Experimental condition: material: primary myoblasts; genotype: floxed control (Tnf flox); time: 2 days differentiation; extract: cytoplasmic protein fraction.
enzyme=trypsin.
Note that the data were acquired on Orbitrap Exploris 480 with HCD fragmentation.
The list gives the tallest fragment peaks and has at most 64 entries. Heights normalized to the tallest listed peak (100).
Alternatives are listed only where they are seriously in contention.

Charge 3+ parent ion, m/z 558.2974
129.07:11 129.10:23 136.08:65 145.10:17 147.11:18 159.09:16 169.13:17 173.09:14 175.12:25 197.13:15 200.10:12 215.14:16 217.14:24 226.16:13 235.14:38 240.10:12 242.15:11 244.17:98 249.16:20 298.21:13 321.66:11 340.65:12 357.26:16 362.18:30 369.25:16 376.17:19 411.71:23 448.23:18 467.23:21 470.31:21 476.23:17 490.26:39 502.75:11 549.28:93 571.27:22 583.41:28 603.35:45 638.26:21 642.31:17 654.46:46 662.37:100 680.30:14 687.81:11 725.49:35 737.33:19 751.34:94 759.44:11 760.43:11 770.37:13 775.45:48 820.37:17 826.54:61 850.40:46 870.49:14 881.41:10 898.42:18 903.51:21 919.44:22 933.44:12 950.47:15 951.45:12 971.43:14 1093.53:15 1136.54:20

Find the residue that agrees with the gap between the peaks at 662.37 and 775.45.
The spacing comes out at 113.08. That corresponds to leucine or isoleucine (L/I), residue mass 113.08.

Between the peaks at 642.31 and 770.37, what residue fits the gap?
Subtraction gives 128.06, which matches the residue mass of glutamine (Q) (128.06).

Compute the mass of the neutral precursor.
In daltons, 1671.870, from (m/z − 1.00728) × 3.

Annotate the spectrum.
ion	m/z
y1	175.12
y3	448.23
y4	549.28
y5	662.37
y6	775.45
y7	903.51
b5	571.27
b6	642.31
b7	770.37
b8	898.42
b2-18	240.10
b8-17	881.41

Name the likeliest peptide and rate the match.
QEIAEAQQLITIC(+57.02)R
Confidence in the match: very high
Close rivals: nothing close
Probable co-eluting peptide: AHFNLDESGVLSLDR (3+), giving y4 490.26, y5 603.35, y7 759.44, b9 971.43